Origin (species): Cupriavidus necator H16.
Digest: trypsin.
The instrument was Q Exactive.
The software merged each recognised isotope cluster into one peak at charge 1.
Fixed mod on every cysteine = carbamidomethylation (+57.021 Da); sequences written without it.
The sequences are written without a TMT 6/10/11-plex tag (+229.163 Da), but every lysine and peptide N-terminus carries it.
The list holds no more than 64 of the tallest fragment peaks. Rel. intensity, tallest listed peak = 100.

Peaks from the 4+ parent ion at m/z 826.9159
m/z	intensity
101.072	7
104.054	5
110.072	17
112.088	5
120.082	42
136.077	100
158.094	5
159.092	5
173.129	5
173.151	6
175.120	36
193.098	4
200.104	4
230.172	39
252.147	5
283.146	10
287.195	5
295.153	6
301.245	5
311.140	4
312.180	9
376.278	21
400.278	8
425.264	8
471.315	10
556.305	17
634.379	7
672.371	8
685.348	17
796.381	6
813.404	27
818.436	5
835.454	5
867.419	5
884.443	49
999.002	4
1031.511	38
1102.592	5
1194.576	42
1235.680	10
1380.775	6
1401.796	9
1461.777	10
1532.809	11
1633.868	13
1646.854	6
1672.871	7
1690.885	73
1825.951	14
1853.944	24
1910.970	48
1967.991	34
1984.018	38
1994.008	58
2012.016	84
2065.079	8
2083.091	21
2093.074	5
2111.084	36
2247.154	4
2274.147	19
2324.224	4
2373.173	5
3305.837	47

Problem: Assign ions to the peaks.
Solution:
  101.072 Imm-Q
  104.054 Imm-M
  110.072 Imm-H
  112.088 Imm-R-NH3
  120.082 Imm-F
  136.077 Imm-Y
  158.094 y1-NH3
  175.120 y1
  200.104 AQ internal
  230.172 cleaved tag
  283.146 YF-CO internal
  287.195 b1
  295.153 y2-NH3
  311.140 YF internal
  312.180 y2
  400.278 b2
  425.264 y3
  471.315 b3
  556.305 y4
  634.379 b4
  685.348 y5
  796.381 y6-NH3
  813.404 y6
  835.454 b7
  867.419 y7-NH3
  884.443 y7
  1031.511 y8
  1194.576 y9
  1235.680 b10
  1461.777 b12
  1532.809 b13
  1633.868 b14
  1672.871 b15-H2O
  1690.885 b15
  1825.951 a16
  1853.944 b16
  1910.970 b17
  1984.018 a18
  1994.008 b18-H2O
  2012.016 b18
  2083.091 a19
  2093.074 b19-H2O
  2111.084 b19
  2274.147 b20

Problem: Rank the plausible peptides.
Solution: GLAYGGSLMRPEATGYGTVYFAQEMLHR - very strong

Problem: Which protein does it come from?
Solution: Glutamate dehydrogenase (gdhA2, Q0JZU7), residues 197 to 224.

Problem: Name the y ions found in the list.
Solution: y1, y2, y3, y4, y5, y6, y7, y8 and y9.

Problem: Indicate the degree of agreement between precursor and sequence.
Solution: The deviation from the calculated m/z of 826.9166 is -0.8 ppm.

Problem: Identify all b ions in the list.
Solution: b1, b2, b3, b4, b7, b10, b12, b13, b14, b15, b16, b17, b18, b19 and b20.